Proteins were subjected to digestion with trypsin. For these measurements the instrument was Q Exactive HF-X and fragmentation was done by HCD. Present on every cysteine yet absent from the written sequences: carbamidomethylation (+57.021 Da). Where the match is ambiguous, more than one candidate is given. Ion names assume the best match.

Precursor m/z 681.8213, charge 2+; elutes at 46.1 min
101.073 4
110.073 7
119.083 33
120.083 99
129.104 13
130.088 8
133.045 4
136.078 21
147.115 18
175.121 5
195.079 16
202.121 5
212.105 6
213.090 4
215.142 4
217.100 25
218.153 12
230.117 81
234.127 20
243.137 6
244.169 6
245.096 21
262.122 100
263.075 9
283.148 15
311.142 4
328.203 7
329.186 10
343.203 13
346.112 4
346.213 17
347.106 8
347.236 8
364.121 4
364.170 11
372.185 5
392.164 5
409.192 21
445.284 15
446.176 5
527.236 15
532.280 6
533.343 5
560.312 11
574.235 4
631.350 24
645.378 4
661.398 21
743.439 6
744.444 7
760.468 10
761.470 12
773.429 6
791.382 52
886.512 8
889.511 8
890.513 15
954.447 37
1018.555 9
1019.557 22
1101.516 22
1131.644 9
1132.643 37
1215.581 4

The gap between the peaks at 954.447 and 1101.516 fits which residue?
Observed difference: 147.069. Matching residue: phenylalanine (F). Residue mass: 147.068.

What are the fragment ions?
* 147.115 = y1 +K
* 218.153 = y2 +A
* 346.213 = y3 +Q
* 445.284 = y4 +V
* 560.312 = y5 +D
* 631.350 = y6 +A
* 791.382 = y7 +C
* 954.447 = y8 +Y
* 1101.516 = y9 +F
* 262.122 = b2 +FN
* 409.192 = b3 +F
* 129.104 = y1-18
* 130.088 = y1-17
* 328.203 = y3-18
* 329.186 = y3-17
* 245.096 = b2-17
* 392.164 = b3-17
* 234.127 = a2
* 283.148 = internal FY-28
* 311.142 = internal FY
* 347.106 = internal CAD
* 446.176 = internal CADV
* 101.073 = immonium Q
* 120.083 = immonium F
* 133.045 = immonium C(cam)
* 136.078 = immonium Y

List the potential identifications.
FNFYCADVQAK
Conf.: 99%
Runners-up: none close

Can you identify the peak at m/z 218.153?
m/z 218.153 represents y2, namely the last 2 residues (AK), charge 1+.